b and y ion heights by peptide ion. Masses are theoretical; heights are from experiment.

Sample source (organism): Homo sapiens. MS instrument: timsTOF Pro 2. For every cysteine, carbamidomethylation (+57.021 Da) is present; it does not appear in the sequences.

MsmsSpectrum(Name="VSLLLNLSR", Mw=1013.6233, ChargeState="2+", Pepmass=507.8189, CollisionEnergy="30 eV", ions={
    413.276: (98.34, "b4"),
    489.278: (50.44, "y4"),
    602.362: (86.57, "y5"),
    715.446: (100.00, "y6"),
    828.530: (81.49, "y7"),
    915.562: (47.90, "y8")
})

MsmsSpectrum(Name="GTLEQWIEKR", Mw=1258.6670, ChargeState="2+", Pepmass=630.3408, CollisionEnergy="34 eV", ions={
    303.214: (91.50, "y2"),
    401.203: (70.75, "b4"),
    432.257: (100.00, "y3"),
    529.262: (64.89, "b5"),
    545.341: (64.36, "y4"),
    715.341: (25.00, "b6"),
    731.420: (85.64, "y5"),
    828.425: (40.97, "b7"),
    859.478: (70.21, "y6"),
    957.468: (39.89, "b8"),
    988.521: (29.79, "y7"),
    1085.563: (15.43, "b9"),
    1101.605: (28.74, "y8")
})

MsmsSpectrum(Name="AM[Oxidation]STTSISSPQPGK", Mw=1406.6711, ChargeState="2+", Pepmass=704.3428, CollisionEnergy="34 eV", ions={
    301.187: (84.38, "y3"),
    407.159: (53.76, "b4"),
    508.207: (89.01, "b5"),
    526.298: (78.61, "y5"),
    613.330: (65.33, "y6"),
    700.362: (100.00, "y7"),
    708.323: (38.16, "b7"),
    795.355: (73.97, "b8"),
    813.446: (43.92, "y8"),
    900.479: (37.57, "y9"),
    1001.526: (45.09, "y10"),
    1102.574: (57.81, "y11"),
    1107.499: (56.64, "b11"),
    1189.606: (66.46, "y12")
})

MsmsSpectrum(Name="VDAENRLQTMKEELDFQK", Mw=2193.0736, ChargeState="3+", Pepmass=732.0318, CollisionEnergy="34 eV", ions={
    275.171: (59.23, "y2"),
    422.240: (49.02, "y3"),
    463.738: (100.00, "b8²⁺"),
    514.262: (76.22, "b9²⁺"),
    518.769: (46.12, "y8²⁺"),
    634.813: (86.91, "y10²⁺"),
    708.351: (51.95, "b12²⁺"),
    772.872: (76.71, "b13²⁺"),
    779.393: (40.77, "y6"),
    798.410: (46.61, "b7"),
    886.928: (67.97, "b15²⁺"),
    908.436: (43.21, "y7"),
    954.978: (58.74, "y15²⁺"),
    1024.491: (58.25, "b17²⁺"),
    1027.517: (41.26, "b9"),
    1036.531: (78.66, "y8"),
    1048.010: (53.42, "y17²⁺")
})

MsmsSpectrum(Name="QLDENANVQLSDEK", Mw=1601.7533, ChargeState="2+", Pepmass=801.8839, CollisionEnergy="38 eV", ions={
    242.150: (73.10, "b2"),
    357.177: (63.87, "b3"),
    391.182: (93.85, "y3"),
    478.214: (90.77, "y4"),
    486.219: (51.56, "b4"),
    591.298: (77.69, "y5"),
    719.357: (60.79, "y6"),
    785.342: (38.45, "b7"),
    818.425: (57.71, "y7"),
    884.411: (63.09, "b8"),
    932.468: (79.98, "y8"),
    1003.505: (60.01, "y9"),
    1117.548: (73.10, "y10"),
    1125.553: (73.83, "b10"),
    1212.585: (100.00, "b11"),
    1246.591: (49.22, "y11"),
    1361.618: (30.76, "y12")
})

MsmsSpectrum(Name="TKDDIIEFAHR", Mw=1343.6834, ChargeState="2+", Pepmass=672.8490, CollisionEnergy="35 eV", ions={
    230.150: (84.67, "b2"),
    383.215: (70.65, "y3"),
    460.204: (78.66, "b4"),
    530.283: (92.68, "y4"),
    573.288: (29.32, "b5"),
    659.326: (87.35, "y5"),
    686.372: (18.66, "b6"),
    772.410: (100.00, "y6"),
    885.494: (67.33, "y7"),
    1000.521: (52.00, "y8"),
    1033.520: (33.33, "b9"),
    1115.548: (75.34, "y9")
})

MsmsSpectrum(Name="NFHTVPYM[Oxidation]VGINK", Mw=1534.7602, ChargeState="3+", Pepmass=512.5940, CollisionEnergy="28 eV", ions={
    261.156: (75.88, "y2"),
    374.240: (86.77, "y3"),
    430.208: (91.36, "b7²⁺"),
    431.261: (76.42, "y4"),
    469.244: (37.35, "y8²⁺"),
    500.225: (67.82, "b4"),
    503.726: (100.00, "b8²⁺"),
    530.330: (71.24, "y5"),
    599.294: (100.00, "b5"),
    637.832: (59.77, "y11²⁺"),
    677.365: (68.41, "y6"),
    696.346: (49.41, "b6"),
    840.428: (32.18, "y7"),
    859.410: (34.47, "b7"),
    937.481: (61.47, "y8"),
    1006.445: (27.59, "b8")
})